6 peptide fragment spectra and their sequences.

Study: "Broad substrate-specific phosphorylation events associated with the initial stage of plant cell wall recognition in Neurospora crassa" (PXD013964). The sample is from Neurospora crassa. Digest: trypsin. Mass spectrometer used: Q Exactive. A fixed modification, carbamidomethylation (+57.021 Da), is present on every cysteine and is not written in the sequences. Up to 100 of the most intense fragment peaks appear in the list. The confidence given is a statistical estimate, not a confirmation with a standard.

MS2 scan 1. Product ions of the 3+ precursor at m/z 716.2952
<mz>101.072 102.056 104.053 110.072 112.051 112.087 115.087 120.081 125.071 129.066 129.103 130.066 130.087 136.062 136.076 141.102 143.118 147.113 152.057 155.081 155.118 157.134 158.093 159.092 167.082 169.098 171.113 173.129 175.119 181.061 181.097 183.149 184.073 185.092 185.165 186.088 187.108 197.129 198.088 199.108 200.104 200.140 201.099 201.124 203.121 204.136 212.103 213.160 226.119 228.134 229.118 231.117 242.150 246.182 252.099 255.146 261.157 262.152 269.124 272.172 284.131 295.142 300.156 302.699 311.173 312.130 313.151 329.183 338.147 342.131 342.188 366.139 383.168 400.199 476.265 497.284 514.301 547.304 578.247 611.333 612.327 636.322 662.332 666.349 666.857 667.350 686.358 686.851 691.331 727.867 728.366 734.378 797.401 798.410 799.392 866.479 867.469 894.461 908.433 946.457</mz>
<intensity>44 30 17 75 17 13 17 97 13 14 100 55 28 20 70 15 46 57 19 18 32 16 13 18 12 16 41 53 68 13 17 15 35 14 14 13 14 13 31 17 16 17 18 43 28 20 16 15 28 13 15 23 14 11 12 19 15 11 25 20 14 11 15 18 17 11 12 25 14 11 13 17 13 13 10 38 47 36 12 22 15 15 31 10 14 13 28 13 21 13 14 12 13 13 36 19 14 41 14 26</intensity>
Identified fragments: 175.119 y1; 476.265 y4; 547.304 y5; 662.332 y6; 799.392 y7; 400.199 y7(2+); 946.457 y8; 686.358 y12(2+); 158.093 y1-17; 727.867 y13-98(2+); 184.073 b3-98; 312.130 b4-98; 383.168 b5-98; 242.150 internal AGL; 295.142 internal PTN-18; 311.173 internal TNL-18; 313.151 internal PTN; 329.183 internal TNL; 101.072 Q immonium; 104.053 M immonium; 110.072 H immonium; 112.087 R-17 immonium; 120.081 F immonium; 728.366 y13-98(2+) isotope
Putative peptide: GGS[+79.9663]QANT[+79.9663]PTNLFHDAGLMR
Chance of being right: 95%
Next best: n/a
Mass error: -3.1 ppm
Neutral mass: 2145.864 Da

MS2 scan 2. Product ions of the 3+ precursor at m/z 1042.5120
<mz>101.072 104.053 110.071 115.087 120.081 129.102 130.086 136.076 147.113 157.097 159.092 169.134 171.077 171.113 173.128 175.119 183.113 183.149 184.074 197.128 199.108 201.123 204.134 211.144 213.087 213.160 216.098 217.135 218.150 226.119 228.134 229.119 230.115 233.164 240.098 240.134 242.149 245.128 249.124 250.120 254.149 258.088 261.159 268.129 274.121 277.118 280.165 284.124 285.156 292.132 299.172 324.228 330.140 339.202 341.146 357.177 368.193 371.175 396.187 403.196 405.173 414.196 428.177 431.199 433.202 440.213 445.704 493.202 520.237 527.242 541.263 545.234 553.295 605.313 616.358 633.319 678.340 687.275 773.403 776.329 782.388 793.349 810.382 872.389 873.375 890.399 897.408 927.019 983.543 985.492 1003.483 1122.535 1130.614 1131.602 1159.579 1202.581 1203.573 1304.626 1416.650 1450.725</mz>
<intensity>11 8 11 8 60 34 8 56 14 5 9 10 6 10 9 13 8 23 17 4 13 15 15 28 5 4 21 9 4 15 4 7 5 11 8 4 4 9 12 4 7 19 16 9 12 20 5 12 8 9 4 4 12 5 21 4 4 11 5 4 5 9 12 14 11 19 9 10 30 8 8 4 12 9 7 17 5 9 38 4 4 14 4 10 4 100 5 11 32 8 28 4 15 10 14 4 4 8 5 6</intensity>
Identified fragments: 147.113 y1; 204.134 y2; 433.202 y4; 520.237 y5; 633.319 y6; 793.349 y7; 890.399 y8; 445.704 y8(2+); 1003.483 y9; 1159.579 y11; 782.388 y14(2+); 216.098 b2; 330.140 b3; 493.202 b4; 810.382 b7; 897.408 b8; 129.102 y1-18; 130.086 y1-17; 776.329 y7-17; 872.389 y8-18; 873.375 y8-17; 985.492 y9-18; 285.156 internal QGV; 341.146 internal PDQ; 371.175 internal LPC; 405.173 internal FEQ; 414.196 internal EQGV; 428.177 internal SPDQ; 440.213 internal PDQV; 553.295 internal PDQVI; 687.275 internal PCISND; 101.072 Q immonium; 120.081 F immonium; 136.076 Y immonium
Putative peptide: TNNYFGLSPDQVIIFEQGVLPCISNDGK
Chance of being right: 99%
Next best: n/a
Mass error: -1.1 ppm
Neutral mass: 3124.514 Da

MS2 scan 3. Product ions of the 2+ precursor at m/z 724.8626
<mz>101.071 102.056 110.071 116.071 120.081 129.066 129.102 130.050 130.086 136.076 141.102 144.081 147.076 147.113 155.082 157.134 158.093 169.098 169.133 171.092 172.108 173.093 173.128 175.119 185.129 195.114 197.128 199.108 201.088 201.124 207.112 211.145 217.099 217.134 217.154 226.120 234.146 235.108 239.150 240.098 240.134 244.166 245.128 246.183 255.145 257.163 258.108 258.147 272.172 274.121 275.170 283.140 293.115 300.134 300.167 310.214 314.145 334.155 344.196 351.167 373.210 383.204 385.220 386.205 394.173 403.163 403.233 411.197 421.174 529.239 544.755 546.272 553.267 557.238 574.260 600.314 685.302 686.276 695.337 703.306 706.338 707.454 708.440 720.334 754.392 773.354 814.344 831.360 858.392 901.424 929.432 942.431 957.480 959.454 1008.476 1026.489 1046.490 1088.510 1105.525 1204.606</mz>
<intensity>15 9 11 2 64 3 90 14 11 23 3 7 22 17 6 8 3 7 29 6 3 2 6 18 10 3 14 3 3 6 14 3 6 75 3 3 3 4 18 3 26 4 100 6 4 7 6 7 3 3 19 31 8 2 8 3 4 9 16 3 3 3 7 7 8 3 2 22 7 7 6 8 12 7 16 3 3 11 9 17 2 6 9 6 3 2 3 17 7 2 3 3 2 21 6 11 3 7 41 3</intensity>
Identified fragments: 147.076 y1; 275.170 y2; 403.233 y3; 695.337 y5; 1008.476 y8; 1105.525 y9; 553.267 y9(2+); 1204.606 y10; 245.128 b2; 344.196 b3; 754.392 b7; 1046.490 b9; 129.066 y1-18; 130.050 y1-17; 257.163 y2-18; 258.147 y2-17; 385.220 y3-18; 386.205 y3-17; 1088.510 y9-17; 544.755 y9-17(2+); 217.134 a2; 283.140 internal PGQ; 314.145 internal GQQ; 403.163 internal QYE-18; 411.197 internal PGQQ; 421.174 internal QYE; 574.260 internal PGQQY; 703.306 internal PGQQYE; 101.071 Q immonium; 102.056 E immonium; 120.081 F immonium; 136.076 Y immonium
Putative peptide: FPVPGQQYEQKQ
Chance of being right: 99%
Next best: n/a
Mass error: +0.7 ppm
Neutral mass: 1447.711 Da

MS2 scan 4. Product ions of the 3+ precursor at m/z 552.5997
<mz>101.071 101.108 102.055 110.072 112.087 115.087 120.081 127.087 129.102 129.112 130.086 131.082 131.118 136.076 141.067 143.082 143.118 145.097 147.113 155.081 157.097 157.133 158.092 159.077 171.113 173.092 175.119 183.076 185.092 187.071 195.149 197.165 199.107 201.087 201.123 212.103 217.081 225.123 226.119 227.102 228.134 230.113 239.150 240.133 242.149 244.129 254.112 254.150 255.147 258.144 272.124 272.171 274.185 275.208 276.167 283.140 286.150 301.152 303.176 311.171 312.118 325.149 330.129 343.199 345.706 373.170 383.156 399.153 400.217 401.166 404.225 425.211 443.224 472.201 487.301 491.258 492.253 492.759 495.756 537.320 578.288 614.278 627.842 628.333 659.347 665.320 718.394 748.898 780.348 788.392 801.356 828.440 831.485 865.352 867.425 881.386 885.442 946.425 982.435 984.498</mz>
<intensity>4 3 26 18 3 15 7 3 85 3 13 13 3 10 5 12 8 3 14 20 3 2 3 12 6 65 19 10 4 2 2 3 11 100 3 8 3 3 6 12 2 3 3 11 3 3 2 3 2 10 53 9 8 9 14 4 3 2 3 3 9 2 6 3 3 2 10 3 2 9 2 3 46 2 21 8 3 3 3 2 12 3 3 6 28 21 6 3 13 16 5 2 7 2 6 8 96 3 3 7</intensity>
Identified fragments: 175.119 y1; 272.171 y2; 487.301 y4; 659.347 y6; 788.392 y7; 885.442 y8; 443.224 y8(2+); 492.759 y9(2+); 201.087 b2; 272.124 b3; 401.166 b4; 472.201 b5; 158.092 y1-17; 255.147 y2-17; 867.425 y8-18; 183.076 b2-18; 254.112 b3-18; 383.156 b4-18; 173.092 a2; 244.129 a3; 373.170 a4; 143.118 internal AV-28; 159.077 internal EG-28; 171.113 internal AV; 187.071 internal EG; 199.107 internal PE-28; 227.102 internal PE; 312.118 internal EAE-18; 330.129 internal EAE; 399.153 internal PEGD; 614.278 internal PEGDSK; 101.108 K immonium; 102.055 E immonium; 112.087 R-17 immonium; 129.112 R immonium
Putative peptide: AEAEAEAVPEGDSKPR
Chance of being right: 99%
Next best: n/a
Mass error: -1.6 ppm
Neutral mass: 1654.777 Da

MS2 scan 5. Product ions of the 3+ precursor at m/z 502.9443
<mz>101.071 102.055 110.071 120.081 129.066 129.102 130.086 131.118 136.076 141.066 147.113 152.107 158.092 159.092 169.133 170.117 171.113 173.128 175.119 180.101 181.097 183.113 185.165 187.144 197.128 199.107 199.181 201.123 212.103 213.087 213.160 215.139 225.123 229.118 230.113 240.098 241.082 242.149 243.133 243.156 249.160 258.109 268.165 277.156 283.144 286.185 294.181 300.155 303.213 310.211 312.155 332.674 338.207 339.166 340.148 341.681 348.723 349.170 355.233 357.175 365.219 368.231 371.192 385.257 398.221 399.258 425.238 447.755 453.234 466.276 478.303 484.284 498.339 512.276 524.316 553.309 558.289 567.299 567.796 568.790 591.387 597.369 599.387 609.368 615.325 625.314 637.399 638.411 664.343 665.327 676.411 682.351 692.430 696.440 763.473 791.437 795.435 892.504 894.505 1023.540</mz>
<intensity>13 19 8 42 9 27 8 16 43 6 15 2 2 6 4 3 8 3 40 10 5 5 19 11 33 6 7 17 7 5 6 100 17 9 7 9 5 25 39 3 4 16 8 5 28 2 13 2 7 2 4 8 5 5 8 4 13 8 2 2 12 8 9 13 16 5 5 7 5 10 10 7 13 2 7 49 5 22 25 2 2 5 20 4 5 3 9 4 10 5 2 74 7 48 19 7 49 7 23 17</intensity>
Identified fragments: 175.119 y1; 303.213 y2; 466.276 y3; 553.309 y4; 277.156 y4(2+); 682.351 y5; 341.681 y5(2+); 795.435 y6; 398.221 y6(2+); 894.505 y7; 447.755 y7(2+); 1023.540 y8; 512.276 y8(2+); 243.133 b2; 158.092 y1-17; 286.185 y2-17; 664.343 y5-18; 665.327 y5-17; 332.674 y5-18(2+); 567.299 y9-18(2+); 567.796 y9-17(2+); 225.123 b2-18; 338.207 b3-18; 102.055 a1; 215.139 a2; 185.165 internal VI-28; 201.123 internal EV-28; 213.160 internal VI; 229.118 internal EV; 230.113 internal QE-28; 240.098 internal QE-18; 242.149 internal LQ; 258.109 internal QE; 339.166 internal QEV-18; 355.233 internal LLQ; 357.175 internal QEV; 371.192 internal LQE; 101.071 Q immonium; 136.076 Y immonium
Putative peptide: ELLQEVIESYKR
Chance of being right: 99%
Next best: n/a
Mass error: +1.4 ppm
Neutral mass: 1505.811 Da

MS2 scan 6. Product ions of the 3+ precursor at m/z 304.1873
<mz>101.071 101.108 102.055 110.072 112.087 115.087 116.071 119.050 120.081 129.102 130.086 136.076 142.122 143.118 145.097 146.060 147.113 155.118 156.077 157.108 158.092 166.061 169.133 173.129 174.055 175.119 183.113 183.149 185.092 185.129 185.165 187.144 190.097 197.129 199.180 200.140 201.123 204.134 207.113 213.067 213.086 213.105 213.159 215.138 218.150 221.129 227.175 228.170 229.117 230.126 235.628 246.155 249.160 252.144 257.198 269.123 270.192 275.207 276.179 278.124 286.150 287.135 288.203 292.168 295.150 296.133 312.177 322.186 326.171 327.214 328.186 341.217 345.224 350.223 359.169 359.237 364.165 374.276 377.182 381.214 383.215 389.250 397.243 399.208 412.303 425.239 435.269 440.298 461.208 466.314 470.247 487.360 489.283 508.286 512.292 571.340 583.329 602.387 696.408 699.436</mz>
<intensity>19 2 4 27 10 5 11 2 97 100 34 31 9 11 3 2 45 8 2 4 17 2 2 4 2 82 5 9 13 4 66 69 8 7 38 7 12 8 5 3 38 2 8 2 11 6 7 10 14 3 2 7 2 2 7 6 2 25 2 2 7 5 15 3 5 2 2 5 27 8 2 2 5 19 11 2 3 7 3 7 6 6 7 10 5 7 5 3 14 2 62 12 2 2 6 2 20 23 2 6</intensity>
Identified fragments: 175.119 y1; 312.177 y2; 383.215 y3; 470.247 y4; 235.628 y4(2+); 583.329 y5; 292.168 y5(2+); 696.408 y6; 215.138 b2; 157.108 y1-18; 158.092 y1-17; 295.150 y2-17; 197.129 b2-18; 187.144 a2; 278.124 internal SAH-18; 296.133 internal SAH; 110.072 H immonium; 112.087 R-17 immonium
Putative peptide: TILLSAHR
Chance of being right: 99%
Next best: n/a
Mass error: +0.5 ppm
Neutral mass: 909.540 Da